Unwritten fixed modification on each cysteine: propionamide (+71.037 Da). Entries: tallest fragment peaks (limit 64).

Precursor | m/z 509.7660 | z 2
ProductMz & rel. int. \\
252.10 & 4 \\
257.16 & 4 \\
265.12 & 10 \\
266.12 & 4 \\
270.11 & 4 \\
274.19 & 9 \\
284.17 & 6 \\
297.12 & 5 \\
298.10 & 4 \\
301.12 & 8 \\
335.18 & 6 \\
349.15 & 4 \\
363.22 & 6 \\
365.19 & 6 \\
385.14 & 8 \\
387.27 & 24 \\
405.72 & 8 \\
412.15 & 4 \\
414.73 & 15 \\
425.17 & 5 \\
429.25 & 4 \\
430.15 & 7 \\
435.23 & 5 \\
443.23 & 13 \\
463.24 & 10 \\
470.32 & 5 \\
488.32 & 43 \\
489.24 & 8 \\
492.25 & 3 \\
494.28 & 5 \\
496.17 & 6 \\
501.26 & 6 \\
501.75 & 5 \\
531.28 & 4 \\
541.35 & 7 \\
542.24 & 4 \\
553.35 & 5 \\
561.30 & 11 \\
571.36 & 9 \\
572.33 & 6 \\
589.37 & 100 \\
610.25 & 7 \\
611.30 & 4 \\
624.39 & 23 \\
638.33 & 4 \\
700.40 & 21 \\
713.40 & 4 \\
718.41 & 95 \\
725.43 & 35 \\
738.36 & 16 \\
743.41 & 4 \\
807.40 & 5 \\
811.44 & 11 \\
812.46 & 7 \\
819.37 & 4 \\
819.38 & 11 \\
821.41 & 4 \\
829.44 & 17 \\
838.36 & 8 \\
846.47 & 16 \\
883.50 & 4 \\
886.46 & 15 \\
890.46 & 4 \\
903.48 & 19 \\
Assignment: DGQETTLVR
Reliability: 0.99
Other possibilities: none
Chemical formula: C41H71N13O17 | Calculated mass: 1017.5091 Da | Error: +8.2 ppm | Cleavages seen: 7 of 8 | Precursor neutral mass: 1017.517 Da | Peptide ends: one end was not made by the enzyme
Peak labels: {"589.37": "y5", "718.41": "y6", "488.32": "y4", "387.27": "y3", "700.40": "y6-H2O", "903.48": "y8", "829.44": "y7-NH3", "846.47": "y7", "414.73": "y7-H2O^2", "886.46": "y8-NH3", "274.19": "y2", "571.36": "y5-H2O", "301.12": "b3", "430.15": "b4", "572.33": "y5-NH3", "470.32": "y4-H2O", "257.16": "y2-NH3", "412.15": "b4-H2O"}

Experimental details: The sample under study is from Homo sapiens. Conditions of this sample: material: cerebral cortex; clinical group: chronic traumatic encephalopathy; extract: sarkosyl-insoluble fraction. The sample was digested using trypsin. Acquired on timsTOF Pro.